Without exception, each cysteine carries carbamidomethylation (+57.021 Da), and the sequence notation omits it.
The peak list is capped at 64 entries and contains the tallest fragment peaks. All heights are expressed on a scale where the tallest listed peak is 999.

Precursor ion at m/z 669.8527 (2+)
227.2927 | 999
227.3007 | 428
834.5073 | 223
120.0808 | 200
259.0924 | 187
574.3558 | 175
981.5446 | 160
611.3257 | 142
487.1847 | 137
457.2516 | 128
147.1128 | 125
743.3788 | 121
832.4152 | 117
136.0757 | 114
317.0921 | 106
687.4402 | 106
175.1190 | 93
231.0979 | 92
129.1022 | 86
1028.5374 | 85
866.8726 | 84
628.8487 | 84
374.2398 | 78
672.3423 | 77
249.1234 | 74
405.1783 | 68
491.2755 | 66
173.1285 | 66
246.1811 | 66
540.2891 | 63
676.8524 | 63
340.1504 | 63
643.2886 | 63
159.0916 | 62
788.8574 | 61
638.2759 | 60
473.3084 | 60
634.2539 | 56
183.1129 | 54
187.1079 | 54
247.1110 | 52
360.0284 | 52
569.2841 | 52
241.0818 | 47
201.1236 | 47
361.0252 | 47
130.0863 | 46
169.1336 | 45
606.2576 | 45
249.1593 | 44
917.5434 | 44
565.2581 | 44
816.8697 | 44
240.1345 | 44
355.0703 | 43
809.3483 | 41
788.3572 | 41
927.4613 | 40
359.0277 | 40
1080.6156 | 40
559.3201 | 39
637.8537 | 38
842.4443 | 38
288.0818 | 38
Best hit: EEVM[+15.9949]FLTVQVK
Certainty: near certain
Calculated mass: 1337.6901 Da
Matched intensity: 34%
Bond coverage: 9 of 10
Taxon: Homo sapiens
Cleavage: one end was not made by the enzyme
Order not fixed by the main ion series: none
Annotation: 834.5073 -> y7, 120.0808 -> imm(F), 259.0924 -> b2, 574.3558 -> y5, 981.5446 -> y8, 487.1847 -> b4-H2O, 147.1128 -> y1, 687.4402 -> y6, 231.0979 -> a2, 129.1022 -> y1-H2O, 374.2398 -> y3, 491.2755 -> y8^2+, 246.1811 -> y2, 340.1504 -> b3-H2O, 473.3084 -> y4, 634.2539 -> b5-H2O, 241.0818 -> b2-H2O, 130.0863 -> y1-NH3, 917.5434 -> y8-CH4SO, 1080.6156 -> y9, 637.8537 -> precursor-CH4SO^2+

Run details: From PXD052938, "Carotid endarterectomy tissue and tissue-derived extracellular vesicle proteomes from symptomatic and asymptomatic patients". In terms of species, the sample is from Homo sapiens. The sample was digested using trypsin. Tandem mass spectra were obtained on Orbitrap Exploris 480 by means of HCD fragmentation.